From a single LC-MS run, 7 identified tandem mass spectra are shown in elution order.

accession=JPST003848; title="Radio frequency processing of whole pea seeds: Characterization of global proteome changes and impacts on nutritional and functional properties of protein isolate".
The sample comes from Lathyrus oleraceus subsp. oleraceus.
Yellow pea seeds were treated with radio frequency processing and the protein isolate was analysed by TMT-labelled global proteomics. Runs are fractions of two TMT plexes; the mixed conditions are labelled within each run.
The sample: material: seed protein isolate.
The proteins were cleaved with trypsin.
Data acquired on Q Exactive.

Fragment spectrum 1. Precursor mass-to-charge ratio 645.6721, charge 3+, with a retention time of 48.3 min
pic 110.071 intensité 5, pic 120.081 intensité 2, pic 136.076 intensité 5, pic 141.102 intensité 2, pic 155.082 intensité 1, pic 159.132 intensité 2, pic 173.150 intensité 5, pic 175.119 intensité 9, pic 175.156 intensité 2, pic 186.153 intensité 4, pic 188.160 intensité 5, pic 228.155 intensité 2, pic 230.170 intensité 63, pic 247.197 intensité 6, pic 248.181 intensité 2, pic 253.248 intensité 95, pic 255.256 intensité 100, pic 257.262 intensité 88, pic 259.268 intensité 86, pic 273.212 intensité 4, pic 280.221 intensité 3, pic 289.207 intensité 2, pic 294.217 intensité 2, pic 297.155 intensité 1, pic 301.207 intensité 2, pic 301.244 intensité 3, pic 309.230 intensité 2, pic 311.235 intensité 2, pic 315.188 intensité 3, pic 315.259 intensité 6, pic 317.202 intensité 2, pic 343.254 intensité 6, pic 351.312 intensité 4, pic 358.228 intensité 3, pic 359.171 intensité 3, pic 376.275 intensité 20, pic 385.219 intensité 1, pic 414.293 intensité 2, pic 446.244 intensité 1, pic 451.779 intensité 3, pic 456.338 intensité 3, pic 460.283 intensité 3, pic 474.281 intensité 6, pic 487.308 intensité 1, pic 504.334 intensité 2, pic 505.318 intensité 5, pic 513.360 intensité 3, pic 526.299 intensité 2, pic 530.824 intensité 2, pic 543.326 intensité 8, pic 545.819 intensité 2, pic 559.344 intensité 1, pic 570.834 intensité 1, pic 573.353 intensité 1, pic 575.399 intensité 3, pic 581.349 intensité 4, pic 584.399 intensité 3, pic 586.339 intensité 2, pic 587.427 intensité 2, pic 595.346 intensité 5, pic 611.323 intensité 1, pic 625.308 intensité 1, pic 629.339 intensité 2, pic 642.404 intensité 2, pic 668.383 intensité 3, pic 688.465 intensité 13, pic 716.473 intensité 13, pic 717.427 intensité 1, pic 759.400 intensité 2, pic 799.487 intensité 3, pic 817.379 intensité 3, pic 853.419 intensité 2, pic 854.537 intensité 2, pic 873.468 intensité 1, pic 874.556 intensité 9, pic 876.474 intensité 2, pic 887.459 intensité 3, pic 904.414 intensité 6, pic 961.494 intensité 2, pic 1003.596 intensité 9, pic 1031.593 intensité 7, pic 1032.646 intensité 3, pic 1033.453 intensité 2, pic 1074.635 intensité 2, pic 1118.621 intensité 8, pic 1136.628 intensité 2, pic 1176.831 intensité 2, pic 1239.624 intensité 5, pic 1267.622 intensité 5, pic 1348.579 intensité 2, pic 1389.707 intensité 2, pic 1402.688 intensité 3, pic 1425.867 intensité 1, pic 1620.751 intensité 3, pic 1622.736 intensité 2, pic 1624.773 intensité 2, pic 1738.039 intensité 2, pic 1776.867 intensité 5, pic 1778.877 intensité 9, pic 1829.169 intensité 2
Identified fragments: y(1) +K[+229.1629] 376.275, y(2) +E 505.318, y(3) +Y 668.383, y(4) +C[+45.9877] 817.379, y(5) +S 904.414, y(6) +E 1033.453, y(8) +EW 1348.579, b(1) +[+229.1629]-K[+229.1629] 587.427, b(1)++ 294.217, b(2) +E 716.473, b(3)++ +W 451.779, b(4) +E 1031.593, b(5) +S 1118.621, b(6) +C[+45.9877] 1267.622, y(2)-H2O 487.308, b(6)-H2O++ 625.308, a(3) 874.556, a(4) 1003.596, a(6) 1239.624, imm Y 136.076, cleaved tag 230.170
Candidate sequences:
#1 [+229.1629]-K[+229.1629]EWESC[+45.9877]YEK[+229.1629]	90%

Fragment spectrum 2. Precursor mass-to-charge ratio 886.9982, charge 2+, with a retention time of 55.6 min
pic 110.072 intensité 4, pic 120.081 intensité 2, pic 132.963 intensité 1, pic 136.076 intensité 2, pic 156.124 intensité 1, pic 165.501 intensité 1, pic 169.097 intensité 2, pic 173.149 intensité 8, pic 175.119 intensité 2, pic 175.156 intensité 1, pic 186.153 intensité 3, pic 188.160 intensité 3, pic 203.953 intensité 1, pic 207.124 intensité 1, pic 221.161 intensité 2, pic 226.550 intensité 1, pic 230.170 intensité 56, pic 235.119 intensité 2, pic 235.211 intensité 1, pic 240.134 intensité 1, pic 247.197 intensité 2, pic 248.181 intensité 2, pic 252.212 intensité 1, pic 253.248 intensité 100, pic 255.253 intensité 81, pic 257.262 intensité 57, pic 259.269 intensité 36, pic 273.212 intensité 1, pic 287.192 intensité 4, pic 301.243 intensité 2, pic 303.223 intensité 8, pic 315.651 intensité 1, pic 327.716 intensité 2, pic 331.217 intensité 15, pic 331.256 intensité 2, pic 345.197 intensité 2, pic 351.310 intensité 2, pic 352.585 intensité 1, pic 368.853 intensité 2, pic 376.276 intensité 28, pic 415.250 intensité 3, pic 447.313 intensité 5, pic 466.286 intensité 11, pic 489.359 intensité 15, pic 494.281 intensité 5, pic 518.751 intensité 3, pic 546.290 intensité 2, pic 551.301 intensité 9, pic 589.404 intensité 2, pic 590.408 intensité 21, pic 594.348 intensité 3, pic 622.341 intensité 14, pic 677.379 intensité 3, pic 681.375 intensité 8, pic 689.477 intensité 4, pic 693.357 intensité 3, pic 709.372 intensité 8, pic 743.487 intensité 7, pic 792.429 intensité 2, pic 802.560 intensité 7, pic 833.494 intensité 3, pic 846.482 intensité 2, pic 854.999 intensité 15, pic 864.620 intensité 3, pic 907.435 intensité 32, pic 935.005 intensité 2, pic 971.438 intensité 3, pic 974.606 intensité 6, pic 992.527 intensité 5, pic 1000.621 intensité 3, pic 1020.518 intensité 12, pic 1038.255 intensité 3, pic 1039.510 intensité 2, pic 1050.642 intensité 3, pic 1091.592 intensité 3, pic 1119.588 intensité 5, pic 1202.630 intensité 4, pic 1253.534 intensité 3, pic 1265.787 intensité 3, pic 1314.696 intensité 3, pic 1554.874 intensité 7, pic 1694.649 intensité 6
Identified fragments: y(1) +K[TMT6plex] 376.276, y(2) +L 489.359, y(3) +T 590.408, y(4) +V 689.477, y(5) +L 802.560, b(1) +[TMT6plex]-T 331.217, b(2) +Y 494.281, b(3) +G 551.301, b(4) +A 622.341, b(5) +S 709.372, b(7) +M[Oxidation]D 971.438, y(7)-CH4SO 1000.621, b(7)-CH4SO 907.435, b(8)-CH4SO 1020.518, b(9)-CH4SO 1119.588, a(1) 303.223, a(2) 466.286, a(4) 594.348, a(5) 681.375, parent-CH4SO++ 854.999, imm Y 136.076, cleaved tag 230.170
Candidate sequences:
#1 [TMT6plex]-TYGASM[Oxidation]DLVTLK[TMT6plex]	99%

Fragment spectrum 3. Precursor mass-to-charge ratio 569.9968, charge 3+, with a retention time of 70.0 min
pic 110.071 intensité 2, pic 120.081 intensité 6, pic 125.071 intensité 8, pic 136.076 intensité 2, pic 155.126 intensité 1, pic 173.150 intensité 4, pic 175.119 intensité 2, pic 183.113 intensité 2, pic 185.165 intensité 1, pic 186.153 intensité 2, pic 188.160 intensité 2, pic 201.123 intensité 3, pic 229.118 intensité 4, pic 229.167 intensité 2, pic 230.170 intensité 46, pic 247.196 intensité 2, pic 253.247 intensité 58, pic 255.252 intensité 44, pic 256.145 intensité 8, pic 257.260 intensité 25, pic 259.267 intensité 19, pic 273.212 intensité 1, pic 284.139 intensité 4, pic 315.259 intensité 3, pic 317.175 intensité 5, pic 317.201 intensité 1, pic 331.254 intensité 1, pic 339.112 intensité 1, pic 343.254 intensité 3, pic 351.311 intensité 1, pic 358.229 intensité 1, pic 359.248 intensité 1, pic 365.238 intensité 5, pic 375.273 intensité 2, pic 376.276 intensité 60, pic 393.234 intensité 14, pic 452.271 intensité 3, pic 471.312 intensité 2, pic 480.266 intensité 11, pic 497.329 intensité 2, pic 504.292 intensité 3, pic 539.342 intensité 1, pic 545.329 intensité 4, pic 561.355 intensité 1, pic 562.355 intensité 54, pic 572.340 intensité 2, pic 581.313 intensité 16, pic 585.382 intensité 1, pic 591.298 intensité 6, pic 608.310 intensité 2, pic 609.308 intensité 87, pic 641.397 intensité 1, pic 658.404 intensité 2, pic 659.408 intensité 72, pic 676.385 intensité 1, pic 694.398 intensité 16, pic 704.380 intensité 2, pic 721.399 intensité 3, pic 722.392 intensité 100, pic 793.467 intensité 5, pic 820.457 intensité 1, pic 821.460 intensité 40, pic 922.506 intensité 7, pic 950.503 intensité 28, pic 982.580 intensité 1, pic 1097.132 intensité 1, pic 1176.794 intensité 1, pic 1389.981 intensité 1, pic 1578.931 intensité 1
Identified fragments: y(1) +K[TMT6plex] 376.276, y(2) +W 562.355, y(3) +P 659.408, b(1) +[TMT6plex]-Y 393.234, b(2) +S 480.266, b(3) +E 609.308, b(4) +L 722.392, b(5) +V 821.460, b(6) +E 950.503, y(1)-NH3 359.248, y(2)-NH3 545.329, y(3)-H2O 641.397, b(3)-H2O 591.298, b(4)-H2O 704.380, a(1) 365.238, a(2) 452.271, a(3) 581.313, a(4) 694.398, a(5) 793.467, a(6) 922.506, int(VE-CO) 201.123, int(VE) 229.118, int(PW-CO) 256.145, int(PW) 284.139, imm Y 136.076, cleaved tag 230.170
Candidate sequences:
#1 [TMT6plex]-YSELVEVPWK[TMT6plex]	99%

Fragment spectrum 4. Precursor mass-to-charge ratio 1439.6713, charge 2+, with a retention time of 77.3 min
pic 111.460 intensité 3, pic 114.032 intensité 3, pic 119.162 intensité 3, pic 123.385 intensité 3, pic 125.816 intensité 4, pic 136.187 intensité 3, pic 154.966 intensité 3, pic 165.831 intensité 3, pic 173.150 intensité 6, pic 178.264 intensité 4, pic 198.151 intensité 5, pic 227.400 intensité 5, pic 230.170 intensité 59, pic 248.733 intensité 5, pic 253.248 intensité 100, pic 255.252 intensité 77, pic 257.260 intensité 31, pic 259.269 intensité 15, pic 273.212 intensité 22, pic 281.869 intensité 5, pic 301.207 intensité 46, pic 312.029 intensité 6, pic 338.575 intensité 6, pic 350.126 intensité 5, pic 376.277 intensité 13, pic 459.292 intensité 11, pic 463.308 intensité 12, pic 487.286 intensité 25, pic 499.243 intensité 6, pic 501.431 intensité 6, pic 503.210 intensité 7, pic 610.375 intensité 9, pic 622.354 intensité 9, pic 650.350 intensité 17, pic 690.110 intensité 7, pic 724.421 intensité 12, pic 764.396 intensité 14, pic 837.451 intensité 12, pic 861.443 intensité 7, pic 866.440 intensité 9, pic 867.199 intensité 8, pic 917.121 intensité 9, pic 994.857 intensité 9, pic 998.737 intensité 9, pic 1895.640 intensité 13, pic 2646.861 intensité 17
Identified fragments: y(1) +K[TMT6plex] 376.277, y(2) +S 463.308, y(3) +F 610.375, y(4) +N 724.421, b(1) +[TMT6plex]-A 301.207, b(2) +W 487.286, b(3) +Y 650.350, b(4) +N 764.396, a(1) 273.212, a(2) 459.292, a(3) 622.354, cleaved tag 230.170
Candidate sequences:
#1 [TMT6plex]-AWYNTMVSDSDYTEFDNFSK[TMT6plex]	90%

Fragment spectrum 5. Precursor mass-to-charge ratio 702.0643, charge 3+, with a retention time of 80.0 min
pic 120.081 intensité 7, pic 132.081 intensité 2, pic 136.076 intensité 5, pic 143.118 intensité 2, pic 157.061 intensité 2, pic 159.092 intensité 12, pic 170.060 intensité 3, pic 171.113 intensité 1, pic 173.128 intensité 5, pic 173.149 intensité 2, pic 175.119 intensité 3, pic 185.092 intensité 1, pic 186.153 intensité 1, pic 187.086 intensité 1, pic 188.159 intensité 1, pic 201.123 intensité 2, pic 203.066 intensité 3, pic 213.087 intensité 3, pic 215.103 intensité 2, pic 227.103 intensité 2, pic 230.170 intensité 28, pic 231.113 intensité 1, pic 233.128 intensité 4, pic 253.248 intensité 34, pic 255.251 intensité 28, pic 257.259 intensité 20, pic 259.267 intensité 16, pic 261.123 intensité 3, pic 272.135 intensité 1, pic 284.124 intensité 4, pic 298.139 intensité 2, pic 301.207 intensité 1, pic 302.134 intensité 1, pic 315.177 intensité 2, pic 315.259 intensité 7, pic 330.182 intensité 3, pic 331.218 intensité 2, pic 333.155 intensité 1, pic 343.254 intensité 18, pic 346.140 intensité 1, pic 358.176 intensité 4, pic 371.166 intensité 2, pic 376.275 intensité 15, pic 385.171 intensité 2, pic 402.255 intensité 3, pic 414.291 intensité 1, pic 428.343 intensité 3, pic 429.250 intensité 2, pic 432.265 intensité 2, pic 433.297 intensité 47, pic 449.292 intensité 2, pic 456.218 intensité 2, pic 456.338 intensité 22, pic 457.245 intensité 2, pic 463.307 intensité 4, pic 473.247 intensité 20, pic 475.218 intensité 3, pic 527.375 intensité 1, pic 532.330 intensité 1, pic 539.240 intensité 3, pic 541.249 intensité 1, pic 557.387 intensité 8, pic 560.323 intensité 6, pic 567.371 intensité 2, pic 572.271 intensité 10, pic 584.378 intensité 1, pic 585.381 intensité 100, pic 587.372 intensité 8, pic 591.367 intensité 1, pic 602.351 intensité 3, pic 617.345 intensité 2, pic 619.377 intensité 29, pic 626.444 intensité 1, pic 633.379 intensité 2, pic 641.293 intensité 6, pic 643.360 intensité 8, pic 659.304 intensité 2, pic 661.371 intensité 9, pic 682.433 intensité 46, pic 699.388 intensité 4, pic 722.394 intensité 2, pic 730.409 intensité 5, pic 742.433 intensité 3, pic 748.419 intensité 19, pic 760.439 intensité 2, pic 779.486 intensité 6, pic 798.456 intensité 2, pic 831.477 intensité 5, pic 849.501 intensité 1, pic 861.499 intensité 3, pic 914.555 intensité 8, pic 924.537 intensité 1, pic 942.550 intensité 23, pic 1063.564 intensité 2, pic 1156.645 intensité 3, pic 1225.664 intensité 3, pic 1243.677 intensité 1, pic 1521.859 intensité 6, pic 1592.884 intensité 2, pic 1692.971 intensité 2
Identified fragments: y(1) +K[TMT6plex] 376.275, y(2) +G 433.297, y(3) +W 619.377, y(4) +E 748.419, y(5) +I 861.499, y(7) +DS 1063.564, b(1) +[TMT6plex]-L 343.254, b(2) +L 456.338, b(3) +E 585.381, b(4) +P 682.433, b(5) +P 779.486, b(6) +Y 942.550, b(8) +VD 1156.645, b(9) +S 1243.677, y(3)-NH3 602.351, y(4)-H2O 730.409, b(3)-H2O 567.371, b(6)-H2O 924.537, b(9)-H2O 1225.664, a(1) 315.259, a(2) 428.343, a(3) 557.387, a(6) 914.555, int(SI-CO) 173.128, int(SI) 201.123, int(DS) 203.066, int(VD) 215.103, int(EP) 227.103, int(PY-CO) 233.128, int(PY) 261.123, int(VDS-H2O) 284.124, int(VDS) 302.134, int(PPY) 358.176, int(PPYV) 457.245, int(PYVD) 475.218, int(PPYVD) 572.271, int(PPYVDS) 659.304, imm Y 136.076, imm W 159.092, cleaved tag 230.170
Candidate sequences:
#1 [TMT6plex]-LLEPPYVDSIEWGK[TMT6plex]	99%

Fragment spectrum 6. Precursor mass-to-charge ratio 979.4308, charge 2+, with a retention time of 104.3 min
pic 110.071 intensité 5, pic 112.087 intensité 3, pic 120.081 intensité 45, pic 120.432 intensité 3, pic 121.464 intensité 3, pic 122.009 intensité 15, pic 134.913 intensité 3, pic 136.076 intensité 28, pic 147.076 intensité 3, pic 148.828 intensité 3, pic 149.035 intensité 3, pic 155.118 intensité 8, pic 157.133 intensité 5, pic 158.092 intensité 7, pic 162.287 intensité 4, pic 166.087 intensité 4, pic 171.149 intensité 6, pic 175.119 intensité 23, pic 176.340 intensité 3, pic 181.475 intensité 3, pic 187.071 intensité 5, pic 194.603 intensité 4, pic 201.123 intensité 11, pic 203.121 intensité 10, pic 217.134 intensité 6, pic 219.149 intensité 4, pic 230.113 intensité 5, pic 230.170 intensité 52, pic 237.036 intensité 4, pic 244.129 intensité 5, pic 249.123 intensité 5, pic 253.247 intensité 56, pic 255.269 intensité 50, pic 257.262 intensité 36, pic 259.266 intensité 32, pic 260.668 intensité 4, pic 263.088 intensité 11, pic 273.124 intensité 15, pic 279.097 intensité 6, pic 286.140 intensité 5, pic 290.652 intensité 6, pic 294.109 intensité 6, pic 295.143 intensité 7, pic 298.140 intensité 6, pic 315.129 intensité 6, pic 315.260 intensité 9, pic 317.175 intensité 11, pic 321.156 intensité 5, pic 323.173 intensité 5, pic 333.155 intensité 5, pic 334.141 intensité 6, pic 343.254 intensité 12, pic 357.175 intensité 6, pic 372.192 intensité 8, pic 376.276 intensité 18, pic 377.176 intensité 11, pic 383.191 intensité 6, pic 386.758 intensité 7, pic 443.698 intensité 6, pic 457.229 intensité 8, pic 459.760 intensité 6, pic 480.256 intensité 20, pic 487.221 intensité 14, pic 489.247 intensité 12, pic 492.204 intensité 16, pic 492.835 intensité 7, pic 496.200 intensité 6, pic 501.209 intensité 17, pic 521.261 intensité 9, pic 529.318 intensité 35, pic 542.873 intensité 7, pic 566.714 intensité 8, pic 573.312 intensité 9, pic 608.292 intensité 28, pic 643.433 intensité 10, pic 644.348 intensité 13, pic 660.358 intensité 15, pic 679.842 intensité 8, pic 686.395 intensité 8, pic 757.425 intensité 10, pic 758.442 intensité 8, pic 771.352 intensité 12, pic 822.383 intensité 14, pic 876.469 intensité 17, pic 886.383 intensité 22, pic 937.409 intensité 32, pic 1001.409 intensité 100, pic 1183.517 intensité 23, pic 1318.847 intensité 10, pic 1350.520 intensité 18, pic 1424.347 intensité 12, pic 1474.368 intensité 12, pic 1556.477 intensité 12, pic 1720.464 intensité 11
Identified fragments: y(1) +F 166.087, b(3) +[+229.1629]-SM[+15.9949]G 521.261, b(4) +S 608.292, b(5) +Y 771.352, b(6) +D 886.383, b(7) +D 1001.409, b(10) +ISC[+45.9877] 1350.520, b(6)-CH4SO 822.383, b(7)-CH4SO 937.409, b(9)-H2O 1183.517, imm F 120.081, imm Y 136.076, cleaved tag 230.170
Candidate sequences:
#1 [+229.1629]-SM[+15.9949]GSYDDISC[+45.9877]IVVMF	90%

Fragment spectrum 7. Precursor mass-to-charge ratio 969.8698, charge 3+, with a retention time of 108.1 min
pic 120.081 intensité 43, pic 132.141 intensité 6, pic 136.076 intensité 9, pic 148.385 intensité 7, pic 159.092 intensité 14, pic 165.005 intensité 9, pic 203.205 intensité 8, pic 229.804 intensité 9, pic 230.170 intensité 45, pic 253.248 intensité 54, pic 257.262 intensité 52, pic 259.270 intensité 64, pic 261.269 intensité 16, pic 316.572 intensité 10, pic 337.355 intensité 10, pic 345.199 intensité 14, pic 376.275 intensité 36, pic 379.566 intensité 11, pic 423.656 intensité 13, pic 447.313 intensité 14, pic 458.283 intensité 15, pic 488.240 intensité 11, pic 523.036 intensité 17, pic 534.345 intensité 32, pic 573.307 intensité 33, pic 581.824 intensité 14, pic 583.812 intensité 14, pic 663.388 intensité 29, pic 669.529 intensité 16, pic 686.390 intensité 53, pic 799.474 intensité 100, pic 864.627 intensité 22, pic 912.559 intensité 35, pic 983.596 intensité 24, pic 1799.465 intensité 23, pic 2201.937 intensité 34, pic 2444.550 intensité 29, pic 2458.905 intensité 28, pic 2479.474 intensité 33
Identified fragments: y(1) +K[TMT6plex] 376.275, y(2) +A 447.313, y(3) +S 534.345, y(4) +E 663.388, b(1) +[TMT6plex]-D 345.199, b(2) +I 458.283, b(3) +D 573.307, b(4) +L 686.390, b(5) +L 799.474, b(6) +L 912.559, b(7) +A 983.596, imm F 120.081, imm W 159.092, cleaved tag 230.170
Candidate sequences:
#1 [TMT6plex]-DIDLLLASDDNFLLGTWLESAK[TMT6plex]	99%